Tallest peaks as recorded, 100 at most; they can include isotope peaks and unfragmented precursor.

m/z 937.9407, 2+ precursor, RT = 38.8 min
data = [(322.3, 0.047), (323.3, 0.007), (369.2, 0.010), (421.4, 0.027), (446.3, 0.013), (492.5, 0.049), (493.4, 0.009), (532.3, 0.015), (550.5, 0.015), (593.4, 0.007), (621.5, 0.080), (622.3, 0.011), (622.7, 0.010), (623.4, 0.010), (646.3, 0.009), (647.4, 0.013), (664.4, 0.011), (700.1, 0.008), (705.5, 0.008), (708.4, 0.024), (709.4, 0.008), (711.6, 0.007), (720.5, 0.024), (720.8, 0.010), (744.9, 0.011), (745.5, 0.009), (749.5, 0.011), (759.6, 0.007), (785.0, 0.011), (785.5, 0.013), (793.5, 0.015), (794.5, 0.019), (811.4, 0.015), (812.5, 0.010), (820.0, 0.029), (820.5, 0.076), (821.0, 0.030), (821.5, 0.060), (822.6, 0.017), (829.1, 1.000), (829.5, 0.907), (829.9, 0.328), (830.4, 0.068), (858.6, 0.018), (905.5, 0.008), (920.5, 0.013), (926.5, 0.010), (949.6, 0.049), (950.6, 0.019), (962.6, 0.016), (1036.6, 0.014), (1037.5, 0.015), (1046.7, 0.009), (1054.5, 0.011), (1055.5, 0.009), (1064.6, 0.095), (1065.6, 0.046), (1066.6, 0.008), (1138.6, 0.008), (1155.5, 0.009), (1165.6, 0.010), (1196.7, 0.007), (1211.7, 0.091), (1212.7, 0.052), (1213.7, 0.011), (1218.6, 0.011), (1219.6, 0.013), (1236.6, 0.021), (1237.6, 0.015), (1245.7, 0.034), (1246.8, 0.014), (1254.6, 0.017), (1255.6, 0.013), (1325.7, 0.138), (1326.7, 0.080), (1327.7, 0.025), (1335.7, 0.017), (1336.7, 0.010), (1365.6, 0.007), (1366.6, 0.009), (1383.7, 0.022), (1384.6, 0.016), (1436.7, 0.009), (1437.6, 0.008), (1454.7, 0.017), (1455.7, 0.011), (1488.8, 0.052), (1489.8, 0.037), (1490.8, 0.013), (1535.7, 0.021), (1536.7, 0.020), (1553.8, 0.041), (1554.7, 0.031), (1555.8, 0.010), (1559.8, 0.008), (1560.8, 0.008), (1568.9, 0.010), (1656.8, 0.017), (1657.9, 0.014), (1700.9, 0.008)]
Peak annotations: 322.3 y_2 +FR, 421.4 y_3 +V, 492.5 y_4 +A, 621.5 y_5 +E, 720.5 y_6 +V, 821.5 y_7 +T, 949.6 y_8 +Q, 1064.6 y_9 +D, 1211.7 y_10 +F, 1325.7 y_11 +N, 1488.8 y_12 +Y, 829.1 y_14^2 +PA, 1383.7 b_12, 1553.8 b_14 +AV, 820.0 y_14-H2O^2, 1236.6 b_11-H2O, 1535.7 b_14-H2O, 493.4 y_4 M+1, 622.3 y_5 M+1, 822.6 y_7 M+1, 950.6 y_8 M+1, 1065.6 y_9 M+1, 1212.7 y_10 M+1, 1326.7 y_11 M+1, 1384.6 b_12 M+1, 1489.8 y_12 M+1, 1554.7 b_14 M+1
Best candidate: SMPAYNFDQTVEAVFR
Match probability: 99%
Elemental formula: C84H123N21O26S
Precursor mass error: -0.0 ppm
Taxon: Bifidobacterium longum
Measured neutral mass: 1873.867 Da

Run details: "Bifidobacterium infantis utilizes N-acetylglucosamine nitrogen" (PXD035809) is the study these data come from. Organisms in this study: Bifidobacterium longum subsp. infantis and Bifidobacterium longum subsp. infantis ATCC 15697 = JCM 1222 = DSM 20088. Recorded for this sample: strain: ATCC 15697 (UMA 272); material: cells; medium: modified MRS with L-cysteine 0.03% only; time: mid-exponential phase. Enzyme: trypsin. Run on Orbitrap Fusion. MS2 resolution: low (0.5 m/z tolerance).